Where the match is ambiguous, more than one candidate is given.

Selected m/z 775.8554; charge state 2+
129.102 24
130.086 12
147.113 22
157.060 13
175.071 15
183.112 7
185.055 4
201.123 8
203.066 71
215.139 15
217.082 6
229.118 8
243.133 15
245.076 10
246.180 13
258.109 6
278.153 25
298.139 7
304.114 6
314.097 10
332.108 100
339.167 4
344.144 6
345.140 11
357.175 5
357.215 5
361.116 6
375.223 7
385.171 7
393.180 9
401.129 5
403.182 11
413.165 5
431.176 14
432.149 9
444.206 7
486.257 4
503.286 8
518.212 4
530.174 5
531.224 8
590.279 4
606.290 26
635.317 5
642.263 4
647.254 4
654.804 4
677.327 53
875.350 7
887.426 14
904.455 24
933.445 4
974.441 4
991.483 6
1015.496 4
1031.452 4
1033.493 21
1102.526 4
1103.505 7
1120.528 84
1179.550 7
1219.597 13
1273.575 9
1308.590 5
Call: SDEVSEQVACQEVK 0.99
Mods: none
Theoretical neutral mass: 1549.6930 Da
Mass error: +2.1 ppm
Explained intensity: 78%
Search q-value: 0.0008
Precursor neutral mass: 1549.696 Da
Order taken from the database: S1-D2, Q7-V8
Peak labels: 147.113: y1, 246.180: y2, 375.223: y3, 503.286: y4, 606.290: y5, 677.327: y6, 904.455: y8, 1033.493: y9, 1120.528: y10, 1219.597: y11, 203.066: b2, 332.108: b3, 431.176: b4, 518.212: b5, 647.254: b6, 129.102: y1-H2O, 130.086: y1-NH3, 357.215: y3-H2O, 486.257: y4-NH3, 887.426: y8-NH3, 1102.526: y10-H2O, 1103.505: y10-NH3, 185.055: b2-H2O, 314.097: b3-H2O, 413.165: b4-H2O, 175.071: a2, 304.114: a3, 403.182: a4, 201.123: int(EV-CO), 217.082: int(SE), 229.118: int(EV), 245.076: int(DE), 258.109: int(EQ), 339.167: int(EQV-H2O), 344.144: int(DEV), 345.140: int(SEQ), 357.175: int(EQV), 361.116: int(CQE), 444.206: int(VSEQ)

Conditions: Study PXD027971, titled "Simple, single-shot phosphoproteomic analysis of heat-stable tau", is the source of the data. Organisms in this study: Macaca mulatta and Rattus norvegicus. Recorded for this sample: material: dorsolateral prefrontal cortex; time: 25.3 years of age; age group: aged; extract: heat-stable fraction, total lysate (unenriched). Digestion protease: trypsin. The experiment used Q Exactive as its mass spectrometer.